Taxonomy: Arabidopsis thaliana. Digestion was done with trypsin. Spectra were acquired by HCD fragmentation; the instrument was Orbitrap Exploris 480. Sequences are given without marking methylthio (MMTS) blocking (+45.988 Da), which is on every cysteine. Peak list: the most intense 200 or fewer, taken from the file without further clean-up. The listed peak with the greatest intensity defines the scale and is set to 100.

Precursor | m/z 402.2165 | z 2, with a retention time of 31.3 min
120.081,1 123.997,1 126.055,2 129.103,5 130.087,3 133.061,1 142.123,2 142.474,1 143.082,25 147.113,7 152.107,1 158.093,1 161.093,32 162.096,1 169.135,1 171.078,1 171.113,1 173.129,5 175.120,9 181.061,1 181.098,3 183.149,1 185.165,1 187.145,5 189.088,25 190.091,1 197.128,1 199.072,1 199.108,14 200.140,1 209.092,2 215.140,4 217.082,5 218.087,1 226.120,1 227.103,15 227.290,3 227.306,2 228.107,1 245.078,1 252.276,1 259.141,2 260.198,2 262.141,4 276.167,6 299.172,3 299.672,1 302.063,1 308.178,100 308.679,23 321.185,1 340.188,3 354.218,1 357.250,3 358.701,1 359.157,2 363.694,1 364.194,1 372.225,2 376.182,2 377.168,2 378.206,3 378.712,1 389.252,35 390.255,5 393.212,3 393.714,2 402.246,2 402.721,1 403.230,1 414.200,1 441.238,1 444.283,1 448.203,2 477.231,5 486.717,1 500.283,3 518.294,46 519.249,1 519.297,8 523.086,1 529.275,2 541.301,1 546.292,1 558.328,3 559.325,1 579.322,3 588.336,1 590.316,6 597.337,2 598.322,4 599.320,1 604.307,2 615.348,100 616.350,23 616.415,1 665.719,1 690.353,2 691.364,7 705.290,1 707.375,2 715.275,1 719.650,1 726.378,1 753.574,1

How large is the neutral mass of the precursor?
That works out to 802.418 Da: (m/z − 1.00728) × 2.

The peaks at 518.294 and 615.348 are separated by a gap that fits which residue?
The difference is 97.054, which corresponds to proline (P), residue mass 97.053.

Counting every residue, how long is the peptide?
The peptide has 7 residues.

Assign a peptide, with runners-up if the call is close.
STPELTR
Probability correct: 99%

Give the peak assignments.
{"158.093": "y(1)-NH3", "161.093": "a(2)", "162.096": "a(2) isotope", "171.078": "b(2)-H2O", "171.113": "TP-CO internal", "175.120": "y(1)", "181.098": "TP-H2O internal", "187.145": "LT-CO internal", "189.088": "b(2)", "190.091": "b(2) isotope", "197.128": "LT-H2O internal", "199.108": "TP internal", "209.092": "PE-H2O internal", "215.140": "LT internal", "227.103": "PE internal", "228.107": "PE internal isotope", "259.141": "y(2)-NH3", "276.167": "y(2)", "299.172": "y(5)-H2O++", "299.672": "y(5)-H2O++ isotope", "308.178": "y(5)++", "308.679": "y(5)++ isotope", "340.188": "PEL internal", "358.701": "y(6)++", "372.225": "y(3)-NH3", "389.252": "y(3)", "390.255": "y(3) isotope", "393.212": "parent-H2O++", "393.714": "parent-H2O++ isotope", "441.238": "TPEL internal", "500.283": "y(4)-H2O", "518.294": "y(4)", "519.297": "y(4) isotope", "597.337": "y(5)-H2O", "598.322": "y(5)-NH3", "615.348": "y(5)", "616.350": "y(5) isotope"}

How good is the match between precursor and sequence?
The error is 0.0 ppm relative to the theoretical m/z of 402.2165.

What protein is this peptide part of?
LIM domain-containing protein WLIM2b (WLIM2B, Q9M047), residues 86 to 92 (shared; other genes: 2).

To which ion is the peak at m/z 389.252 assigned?
The ion y(3) accounts for m/z 389.252: the last 3 residues (LTR), charge 1+.